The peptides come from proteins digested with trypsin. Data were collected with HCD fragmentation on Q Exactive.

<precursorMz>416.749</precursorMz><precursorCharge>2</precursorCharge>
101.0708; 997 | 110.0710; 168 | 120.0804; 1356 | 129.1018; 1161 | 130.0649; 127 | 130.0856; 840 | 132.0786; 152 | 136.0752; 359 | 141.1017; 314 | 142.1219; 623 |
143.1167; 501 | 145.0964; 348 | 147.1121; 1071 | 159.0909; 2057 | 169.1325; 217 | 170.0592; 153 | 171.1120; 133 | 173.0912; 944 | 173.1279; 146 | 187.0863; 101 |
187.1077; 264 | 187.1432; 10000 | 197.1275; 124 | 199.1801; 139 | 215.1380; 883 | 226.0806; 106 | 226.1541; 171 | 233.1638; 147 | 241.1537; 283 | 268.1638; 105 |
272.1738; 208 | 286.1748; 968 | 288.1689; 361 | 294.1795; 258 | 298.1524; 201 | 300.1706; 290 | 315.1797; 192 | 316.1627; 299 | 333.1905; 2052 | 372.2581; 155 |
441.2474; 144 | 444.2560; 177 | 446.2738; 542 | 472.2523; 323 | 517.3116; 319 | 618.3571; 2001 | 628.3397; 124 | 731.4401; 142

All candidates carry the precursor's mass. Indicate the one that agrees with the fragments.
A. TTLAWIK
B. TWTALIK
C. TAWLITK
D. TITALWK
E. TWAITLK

Answer: D
Counting the matched b and y ions gives 4 for A, 2 for B, 4 for C, 7 for D and 3 for E.

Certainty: near certain, 99%
Marked peaks: 129.1018 [y1-H2O]; 130.0856 [y1-NH3]; 145.0964 [int(TA-CO)]; 147.1121 [y1]; 159.0909 [Imm-W]; 173.0912 [int(TA)]; 187.1432 [a2]; 197.1275 [b2-H2O]; 215.1380 [b2]; 268.1638 [int(ITA-H2O)]; 272.1738 [int(LW-CO)]; 286.1748 [int(ITA)]; 300.1706 [int(LW)]; 315.1797 [y2-H2O]; 316.1627 [y2-NH3]; 333.1905 [y2]; 446.2738 [y3]; 472.2523 [int(TALW)]; 517.3116 [y4]; 618.3571 [y5]; 731.4401 [y6]